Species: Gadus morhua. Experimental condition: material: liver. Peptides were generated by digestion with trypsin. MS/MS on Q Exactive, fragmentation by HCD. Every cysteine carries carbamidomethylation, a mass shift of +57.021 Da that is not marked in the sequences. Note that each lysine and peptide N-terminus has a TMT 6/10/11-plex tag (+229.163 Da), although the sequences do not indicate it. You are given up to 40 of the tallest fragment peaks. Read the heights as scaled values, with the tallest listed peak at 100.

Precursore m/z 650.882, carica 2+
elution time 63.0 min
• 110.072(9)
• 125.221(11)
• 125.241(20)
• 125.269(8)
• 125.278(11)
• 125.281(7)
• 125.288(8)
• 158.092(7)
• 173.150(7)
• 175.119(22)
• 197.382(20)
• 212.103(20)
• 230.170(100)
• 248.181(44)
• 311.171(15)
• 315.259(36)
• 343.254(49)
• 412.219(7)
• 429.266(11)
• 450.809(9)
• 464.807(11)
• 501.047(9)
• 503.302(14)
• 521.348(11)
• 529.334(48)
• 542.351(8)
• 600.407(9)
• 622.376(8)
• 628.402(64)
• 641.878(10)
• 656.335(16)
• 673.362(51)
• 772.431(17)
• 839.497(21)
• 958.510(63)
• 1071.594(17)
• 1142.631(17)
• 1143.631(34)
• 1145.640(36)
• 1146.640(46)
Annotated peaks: 175.119 y1; 673.362 y6; 772.431 y7; 958.510 y8; 343.254 b1; 529.334 b2; 628.402 b3; 839.497 b5; 158.092 y1-NH3; 656.335 y6-NH3; 315.259 a1; 600.407 a3; 641.878 precursor-H2O(2+); 212.103 int. PN; 311.171 int. VPN; 412.219 int. PNVT; 230.170 whole tag
Interpretation: IWVPNVTSR
Estimated probability: 99%
Modified residues: only the fixed ones
Theoretical neutral mass: 1299.7502 Da
Bond coverage: 5 of 8
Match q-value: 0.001
Protein's organism: Gadus morhua
Neutral mass: 1299.749 Da
Order taken from the database: P4-N5, V6-S8